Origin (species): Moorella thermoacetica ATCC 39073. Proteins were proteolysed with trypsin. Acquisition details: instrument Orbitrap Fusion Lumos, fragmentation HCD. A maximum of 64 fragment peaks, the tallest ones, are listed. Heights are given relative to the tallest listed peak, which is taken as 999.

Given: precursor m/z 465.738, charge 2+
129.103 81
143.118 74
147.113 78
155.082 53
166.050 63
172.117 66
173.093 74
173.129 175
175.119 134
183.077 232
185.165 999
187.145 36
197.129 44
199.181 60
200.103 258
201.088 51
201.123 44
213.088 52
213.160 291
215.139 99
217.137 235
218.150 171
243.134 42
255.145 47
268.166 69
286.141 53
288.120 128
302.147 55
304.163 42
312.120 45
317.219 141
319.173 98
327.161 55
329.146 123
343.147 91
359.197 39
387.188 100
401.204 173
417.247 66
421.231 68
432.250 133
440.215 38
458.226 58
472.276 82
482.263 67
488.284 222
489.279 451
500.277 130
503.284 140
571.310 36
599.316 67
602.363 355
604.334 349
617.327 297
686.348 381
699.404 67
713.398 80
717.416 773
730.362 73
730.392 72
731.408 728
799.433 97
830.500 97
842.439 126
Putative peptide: MLGEEVPR (90%)
Elemental formula: C39H67N11O13S
Monoisotopic mass: 929.4641 Da
Matched intensity: 11%
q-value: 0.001
Stretches of unproven order: G3-E4, E5-P7
Fragment ions:
175.119: y1
217.137: a2
255.145: y2-NH3
482.263: y4-H2O
500.277: y4
686.348: y6
799.433: y7
Probably mixed in: VILTADVAK/2 at m/z 465.29, with y1 147.113, b2 213.160, y2 218.150, y3 317.219, y5 503.284, y6 604.334, y7 717.416, y8 830.500